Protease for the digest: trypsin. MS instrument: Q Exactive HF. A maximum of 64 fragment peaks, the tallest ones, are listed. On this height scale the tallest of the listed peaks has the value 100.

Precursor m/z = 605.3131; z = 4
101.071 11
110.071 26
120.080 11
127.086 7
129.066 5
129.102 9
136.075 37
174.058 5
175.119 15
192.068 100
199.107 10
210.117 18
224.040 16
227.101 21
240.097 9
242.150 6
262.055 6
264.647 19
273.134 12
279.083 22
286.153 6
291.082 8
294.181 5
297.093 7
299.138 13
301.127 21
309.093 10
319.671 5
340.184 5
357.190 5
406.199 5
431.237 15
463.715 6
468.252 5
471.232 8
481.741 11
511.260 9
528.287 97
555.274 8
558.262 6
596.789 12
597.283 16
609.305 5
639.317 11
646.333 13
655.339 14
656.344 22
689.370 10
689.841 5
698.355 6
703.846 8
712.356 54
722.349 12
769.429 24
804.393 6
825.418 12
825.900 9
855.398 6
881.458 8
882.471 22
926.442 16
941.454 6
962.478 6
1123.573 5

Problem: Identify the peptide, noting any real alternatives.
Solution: HYGLSPLGHFTVNPEIQPGAQR
How sure: 99%

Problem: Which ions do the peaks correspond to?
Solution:
- imm Q, 101.071
- imm H, 110.071
- imm F, 120.080
- int GA, 129.066
- imm Y, 136.075
- y1, 175.119
- int PE-CO, 199.107
- int PE, 227.101
- int IQ, 242.150
- y5(2+), 264.647
- a2, 273.134
- y2-NH3, 286.153
- b2, 301.127
- int PEI, 340.184
- y3-NH3, 357.190
- y4, 431.237
- b4, 471.232
- b9(2+), 481.741
- y5-NH3, 511.260
- y5, 528.287
- b10(2+), 555.274
- b5, 558.262
- b11-H2O(2+), 596.789
- y6-NH3, 639.317
- b12-H2O(2+), 646.333
- b12(2+), 655.339
- y6, 656.344
- b13-NH3(2+), 703.846
- b13(2+), 712.356
- y7, 769.429
- b8, 825.418
- y8-NH3, 881.458
- y16(2+), 882.471
- b9, 962.478

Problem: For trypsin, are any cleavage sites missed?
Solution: No missed sites.

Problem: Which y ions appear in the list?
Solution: y1, y4, y5, y6, y7 and y16.

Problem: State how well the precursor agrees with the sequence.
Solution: Calculation gives m/z 605.3133, hence an error of -0.3 ppm.